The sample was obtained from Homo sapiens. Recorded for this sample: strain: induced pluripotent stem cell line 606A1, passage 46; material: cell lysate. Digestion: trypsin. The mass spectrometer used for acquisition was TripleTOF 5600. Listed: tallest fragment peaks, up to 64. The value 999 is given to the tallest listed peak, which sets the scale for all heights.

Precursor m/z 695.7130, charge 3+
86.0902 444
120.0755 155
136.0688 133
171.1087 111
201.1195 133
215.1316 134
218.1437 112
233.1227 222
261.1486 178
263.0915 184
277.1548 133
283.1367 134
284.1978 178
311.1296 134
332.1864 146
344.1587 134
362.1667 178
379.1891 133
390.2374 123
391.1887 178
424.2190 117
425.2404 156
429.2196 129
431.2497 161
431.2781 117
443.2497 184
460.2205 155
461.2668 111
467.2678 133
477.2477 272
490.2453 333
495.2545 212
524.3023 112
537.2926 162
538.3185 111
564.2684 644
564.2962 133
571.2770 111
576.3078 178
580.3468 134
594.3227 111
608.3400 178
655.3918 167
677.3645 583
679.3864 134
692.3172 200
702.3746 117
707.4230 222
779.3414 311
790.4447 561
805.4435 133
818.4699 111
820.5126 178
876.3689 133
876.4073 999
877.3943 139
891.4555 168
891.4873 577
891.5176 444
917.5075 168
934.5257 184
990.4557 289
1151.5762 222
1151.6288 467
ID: VALFYLLNPYTILSC[+57.0215]VAK
How sure: 99%
Modified residues: carbamidomethylation on C15; Monoisotopic mass: 2084.1380 Da; Precursor mass error: -10.0 ppm; Backbone bonds with an ion: 9 of 17; Taxon: Homo sapiens; Precursor neutral mass: 2084.117 Da; Residues the ladder does not order: V1-L3, F4-Y5, P9-Y10, L13-S14, C15-K18
Explained peaks: y2-NH3 (201.1195), b3 (284.1978), internal YLL (390.2374), internal LFY (424.2190), y4-NH3 (460.2205), y4 (477.2477), y10^2 (576.3078), b5 (594.3227), y6 (677.3645), b6 (707.4230), y7 (790.4447), b7 (820.5126), y8 (891.4873), b8-NH3 (917.5075), b8 (934.5257), y10 (1151.6288)